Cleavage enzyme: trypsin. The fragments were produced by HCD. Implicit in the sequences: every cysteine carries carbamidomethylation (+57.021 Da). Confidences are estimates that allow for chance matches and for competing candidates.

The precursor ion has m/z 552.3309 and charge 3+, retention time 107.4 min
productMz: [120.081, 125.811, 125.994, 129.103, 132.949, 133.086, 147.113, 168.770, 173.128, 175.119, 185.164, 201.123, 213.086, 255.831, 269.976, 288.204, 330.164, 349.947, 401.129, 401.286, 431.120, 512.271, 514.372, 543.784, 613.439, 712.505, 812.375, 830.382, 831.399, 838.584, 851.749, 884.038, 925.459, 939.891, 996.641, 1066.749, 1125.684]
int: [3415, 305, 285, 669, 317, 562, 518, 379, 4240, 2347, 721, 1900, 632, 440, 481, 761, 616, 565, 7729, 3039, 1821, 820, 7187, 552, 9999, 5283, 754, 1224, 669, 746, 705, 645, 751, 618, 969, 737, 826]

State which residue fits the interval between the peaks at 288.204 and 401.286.
The interval measures 113.082 and matches leucine or isoleucine (L/I), residue mass 113.084.

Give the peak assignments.
y1 +R 175.119, y2 +L 288.204, y3 +L 401.286, y4 +I 514.372, y5 +V 613.439, y6 +V 712.505, y10 996.641, y11 +E 1125.684, b2 +TV 201.123, b3 +E 330.164, b9 830.382, b5-H2O 512.271, b9-H2O 812.375, b10-H2O 925.459, a2 173.128

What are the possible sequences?
TVETVEGGGLVVILLR
How sure: 0.99

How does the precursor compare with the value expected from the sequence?
Error +2.6 ppm vs. calculated m/z 552.3295.

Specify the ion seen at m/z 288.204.
The peak at m/z 288.204 comes from y2, that is, the last 2 residues (LR), charge 1+.